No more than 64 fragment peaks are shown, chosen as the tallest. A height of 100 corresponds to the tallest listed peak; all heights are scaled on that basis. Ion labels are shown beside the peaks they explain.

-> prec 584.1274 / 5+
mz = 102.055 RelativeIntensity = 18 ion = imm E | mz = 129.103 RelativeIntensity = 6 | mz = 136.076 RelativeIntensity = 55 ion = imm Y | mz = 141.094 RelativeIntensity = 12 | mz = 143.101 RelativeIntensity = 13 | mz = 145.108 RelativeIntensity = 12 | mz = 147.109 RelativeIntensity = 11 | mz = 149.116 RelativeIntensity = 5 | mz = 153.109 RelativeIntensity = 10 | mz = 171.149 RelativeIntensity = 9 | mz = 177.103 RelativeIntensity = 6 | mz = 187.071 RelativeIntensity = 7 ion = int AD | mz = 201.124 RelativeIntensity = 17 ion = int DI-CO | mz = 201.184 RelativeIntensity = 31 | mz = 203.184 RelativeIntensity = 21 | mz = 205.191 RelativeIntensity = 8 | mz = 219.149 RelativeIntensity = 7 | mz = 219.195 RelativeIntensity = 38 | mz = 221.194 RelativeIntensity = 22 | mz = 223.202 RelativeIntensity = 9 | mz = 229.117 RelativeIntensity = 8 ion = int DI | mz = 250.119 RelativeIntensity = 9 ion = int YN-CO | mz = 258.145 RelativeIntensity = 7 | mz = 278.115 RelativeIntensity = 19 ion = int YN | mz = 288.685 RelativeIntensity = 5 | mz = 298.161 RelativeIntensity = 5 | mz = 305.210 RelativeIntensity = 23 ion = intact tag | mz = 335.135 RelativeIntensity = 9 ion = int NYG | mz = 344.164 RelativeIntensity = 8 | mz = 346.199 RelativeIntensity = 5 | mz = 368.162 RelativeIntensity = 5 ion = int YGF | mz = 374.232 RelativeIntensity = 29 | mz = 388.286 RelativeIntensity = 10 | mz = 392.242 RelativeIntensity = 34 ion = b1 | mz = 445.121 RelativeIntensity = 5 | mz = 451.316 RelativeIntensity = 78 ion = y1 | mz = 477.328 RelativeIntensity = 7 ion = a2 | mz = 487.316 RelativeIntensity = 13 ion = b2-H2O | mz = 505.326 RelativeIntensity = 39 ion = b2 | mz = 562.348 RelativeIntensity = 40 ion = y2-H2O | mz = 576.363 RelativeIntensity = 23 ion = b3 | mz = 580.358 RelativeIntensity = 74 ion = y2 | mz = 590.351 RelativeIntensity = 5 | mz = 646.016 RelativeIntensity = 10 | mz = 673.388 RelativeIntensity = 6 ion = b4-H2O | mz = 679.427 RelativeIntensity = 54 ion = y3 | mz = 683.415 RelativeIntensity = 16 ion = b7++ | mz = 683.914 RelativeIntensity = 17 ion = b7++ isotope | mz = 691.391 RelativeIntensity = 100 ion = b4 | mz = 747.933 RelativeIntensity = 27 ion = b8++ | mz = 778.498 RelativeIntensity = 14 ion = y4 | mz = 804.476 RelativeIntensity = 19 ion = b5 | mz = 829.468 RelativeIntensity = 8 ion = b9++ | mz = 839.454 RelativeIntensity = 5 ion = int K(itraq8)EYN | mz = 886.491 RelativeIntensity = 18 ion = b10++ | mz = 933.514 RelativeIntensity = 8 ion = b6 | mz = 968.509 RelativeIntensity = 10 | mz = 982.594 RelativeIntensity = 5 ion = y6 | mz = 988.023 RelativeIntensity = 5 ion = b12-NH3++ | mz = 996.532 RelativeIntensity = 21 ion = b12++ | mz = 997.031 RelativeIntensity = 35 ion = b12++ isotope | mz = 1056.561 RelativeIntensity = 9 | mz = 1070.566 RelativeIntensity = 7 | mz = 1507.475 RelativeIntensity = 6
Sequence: (itraq8)-SLADIEK(itraq8)EYNYGFVVEK(itraq8), secure
Error: -1.5 ppm | Share of listed intensity explained: 71% | Bonds covered: 16 of 16 | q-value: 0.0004

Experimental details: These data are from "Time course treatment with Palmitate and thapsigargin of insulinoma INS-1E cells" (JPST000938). Derived from Rattus rattus. The digesting enzyme was trypsin. Which instrument and fragmentation? LTQ Orbitrap Velos and HCD.